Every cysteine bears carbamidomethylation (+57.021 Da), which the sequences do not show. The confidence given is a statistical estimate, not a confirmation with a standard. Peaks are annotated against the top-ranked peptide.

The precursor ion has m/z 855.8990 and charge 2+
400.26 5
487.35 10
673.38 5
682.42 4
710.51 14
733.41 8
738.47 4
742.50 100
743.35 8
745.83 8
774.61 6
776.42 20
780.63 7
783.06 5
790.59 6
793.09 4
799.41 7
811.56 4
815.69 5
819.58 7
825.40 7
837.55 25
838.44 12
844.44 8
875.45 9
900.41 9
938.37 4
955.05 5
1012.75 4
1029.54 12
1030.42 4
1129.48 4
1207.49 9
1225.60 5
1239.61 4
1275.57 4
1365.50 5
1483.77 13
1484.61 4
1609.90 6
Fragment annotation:
b6: 682.42
y13-18(2+): 733.41
y13(2+): 742.50
y14-18(2+): 790.59
y14(2+): 799.41
b7: 811.56
y8: 900.41
y9: 1029.54
y9+i: 1030.42
y11-18: 1239.61
y13: 1483.77
y13+i: 1484.61
Likeliest peptide: INPEEVEM[Oxidation]FADTTAK
Match probability: 0.90
Lower-ranked matches: -
Modifications: oxidation on M8 | Chemical formula: C73H115N17O28S | Calculated monoisotopic mass: 1709.7818 Da | Precursor error: +1.0 ppm | Explained intensity: 45% | Source protein: Acetyl-CoA carboxylase (KP509_39G027900, A0A8T2Q013)

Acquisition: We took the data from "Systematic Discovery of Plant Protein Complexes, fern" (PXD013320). The material is from Ceratopteris richardii. The enzyme used for digestion was trypsin. The instrument in this experiment was Orbitrap Fusion. Expect fragment mass errors of up to 0.5 m/z.